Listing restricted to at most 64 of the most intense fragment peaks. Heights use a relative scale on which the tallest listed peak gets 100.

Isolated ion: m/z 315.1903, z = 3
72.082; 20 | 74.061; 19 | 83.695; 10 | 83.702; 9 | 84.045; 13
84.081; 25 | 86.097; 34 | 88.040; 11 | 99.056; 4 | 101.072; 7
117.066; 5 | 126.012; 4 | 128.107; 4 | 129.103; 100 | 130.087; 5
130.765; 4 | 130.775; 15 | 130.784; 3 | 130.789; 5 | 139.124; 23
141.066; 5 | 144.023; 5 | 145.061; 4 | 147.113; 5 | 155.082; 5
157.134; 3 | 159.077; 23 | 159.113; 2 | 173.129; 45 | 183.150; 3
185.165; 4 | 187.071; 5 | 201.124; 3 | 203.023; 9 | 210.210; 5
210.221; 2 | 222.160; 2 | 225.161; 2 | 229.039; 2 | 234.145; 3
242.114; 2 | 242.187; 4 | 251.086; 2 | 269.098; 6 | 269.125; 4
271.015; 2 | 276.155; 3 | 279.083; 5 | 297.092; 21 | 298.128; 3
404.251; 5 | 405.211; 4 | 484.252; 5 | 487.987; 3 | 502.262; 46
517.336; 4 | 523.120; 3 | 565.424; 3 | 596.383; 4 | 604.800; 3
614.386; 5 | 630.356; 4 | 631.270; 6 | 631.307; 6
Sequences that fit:
#1 TVLKPGNSK, 99%
Modified residues: none | Calculated mass: 942.5498 Da | Matched intensity: 53% | Bond coverage: 7 of 8 | Protein: ETS-related transcription factor Elf-1 (ELF1, P32519) | Residues: 343-351
Annotated peaks:
V immonium	72.082
y1++	74.061
K-NH3 immonium	84.081
L/I immonium	86.097
y1-H2O	129.103
y1-NH3	130.087
y1	147.113
a2	173.129
b2	201.124
y2	234.145
int PGN	269.125
y4	405.211
y5-H2O	484.252
y5	502.262
b6	596.383
y6	630.356

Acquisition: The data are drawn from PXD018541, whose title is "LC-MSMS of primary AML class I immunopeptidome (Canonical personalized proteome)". The sample under study is from Homo sapiens. Conditions of this sample: material: leukemic blasts; clinical group: acute myeloid leukemia; extract: MHC class I peptides. Which protease was used? None; the peptides were measured undigested. Mass spectrometer: Q Exactive HF.